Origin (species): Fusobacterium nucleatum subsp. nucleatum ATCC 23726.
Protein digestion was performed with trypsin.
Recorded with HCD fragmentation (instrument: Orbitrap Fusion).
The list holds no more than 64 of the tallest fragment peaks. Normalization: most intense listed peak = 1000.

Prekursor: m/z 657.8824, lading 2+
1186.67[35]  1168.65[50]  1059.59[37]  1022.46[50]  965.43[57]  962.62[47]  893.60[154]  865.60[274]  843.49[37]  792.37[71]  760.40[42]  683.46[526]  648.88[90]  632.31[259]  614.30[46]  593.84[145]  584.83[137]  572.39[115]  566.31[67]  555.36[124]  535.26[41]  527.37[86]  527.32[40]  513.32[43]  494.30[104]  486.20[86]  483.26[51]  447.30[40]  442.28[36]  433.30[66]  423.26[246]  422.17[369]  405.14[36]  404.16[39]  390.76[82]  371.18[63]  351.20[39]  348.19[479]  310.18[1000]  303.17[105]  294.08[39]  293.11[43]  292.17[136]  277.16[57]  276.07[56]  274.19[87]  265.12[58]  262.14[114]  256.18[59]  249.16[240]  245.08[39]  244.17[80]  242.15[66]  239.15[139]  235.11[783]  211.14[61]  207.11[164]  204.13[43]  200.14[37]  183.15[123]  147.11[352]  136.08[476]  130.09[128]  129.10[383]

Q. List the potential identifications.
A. VRVSIKPIC[+57.0215]DK
Est. probability: 99%

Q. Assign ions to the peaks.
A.
mz,ion
683.46,b6+
129.10,y1-H2O+
422.17,y3+
147.11,y1+
865.60,a8+
632.31,y5+
893.60,b8+
239.15,b2-NH3+
584.83,b10++
130.09,y1-NH3+
555.36,b5+
262.14,y2+
648.88,precursor-H2O++
486.20,int. PIC[+57.0215]D
527.37,a5+
390.76,b7++
371.18,int. PIC[+57.0215]
256.18,b2+
1168.65,b10+
614.30,y5-H2O+
760.40,y6+
535.26,y4+
447.30,b8++
527.32,b9++
404.16,y3-H2O+
1059.59,y9+
442.28,b4+
405.14,y3-NH3+

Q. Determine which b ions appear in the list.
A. b2, b4, b5, b6, b7, b8, b9 and b10.

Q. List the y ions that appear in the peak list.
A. y1, y2, y3, y4, y5, y6 and y9.

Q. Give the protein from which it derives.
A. Large ribosomal subunit protein bL36 (rpmJ, P68994), residues 3 to 13.